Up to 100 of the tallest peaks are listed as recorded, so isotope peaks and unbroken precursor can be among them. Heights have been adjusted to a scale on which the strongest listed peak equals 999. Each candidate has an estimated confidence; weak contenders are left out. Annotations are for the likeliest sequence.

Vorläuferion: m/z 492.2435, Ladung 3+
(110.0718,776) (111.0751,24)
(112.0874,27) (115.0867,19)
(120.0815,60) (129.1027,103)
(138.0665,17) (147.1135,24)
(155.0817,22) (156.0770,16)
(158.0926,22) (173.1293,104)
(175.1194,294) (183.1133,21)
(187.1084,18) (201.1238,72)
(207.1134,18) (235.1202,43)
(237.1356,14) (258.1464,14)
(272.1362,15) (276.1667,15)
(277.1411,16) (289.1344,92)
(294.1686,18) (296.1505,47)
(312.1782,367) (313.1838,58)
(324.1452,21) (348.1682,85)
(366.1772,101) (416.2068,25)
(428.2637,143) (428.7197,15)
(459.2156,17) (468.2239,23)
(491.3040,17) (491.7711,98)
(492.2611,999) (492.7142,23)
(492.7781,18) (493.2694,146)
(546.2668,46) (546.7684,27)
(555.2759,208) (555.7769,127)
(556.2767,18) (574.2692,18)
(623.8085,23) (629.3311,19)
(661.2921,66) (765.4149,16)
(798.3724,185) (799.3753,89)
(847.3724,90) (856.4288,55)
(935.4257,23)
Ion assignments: 175.1194 is y1 +R, 312.1782 is y2 +H, 555.2759 is y10++, 623.8085 is y11++ +H, 416.2068 is y11+++, 366.1772 is b3 +EVH, 158.0926 is y1-NH3, 294.1686 is y2-H2O, 546.2668 is y10-H2O++, 348.1682 is b3-H2O, 201.1238 is a2, 155.0817 is int. PG, 187.1084 is int. SV, 235.1202 is int. HP, 237.1356 is int. VH, 258.1464 is int. SVA, 272.1362 is int. DR, 110.0718 is immonium H, 112.0874 is immonium R-NH3, 111.0751 is immonium H M+1, 313.1838 is y2 M+1, 546.7684 is y10-H2O++ M+1, 555.7769 is y10++ M+1, 556.2767 is y10++ M+2
Leading candidate: EVHPGSVADRDHR
Confidence: probable, 90%
Calculated mass: 1473.7073 Da
Intensity explained: 48%
Bonds covered: 4 of 12
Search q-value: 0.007
Protein's organism: Mus musculus
Measured neutral mass: 1473.709 Da

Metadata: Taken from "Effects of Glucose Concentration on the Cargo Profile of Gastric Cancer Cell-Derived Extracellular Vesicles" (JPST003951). Sample: Mus musculus. Sample conditions: strain: GAN-KP gastric cancer cells; material: extracellular vesicles from conditioned medium. Digested with trypsin. MS instrument: Q Exactive.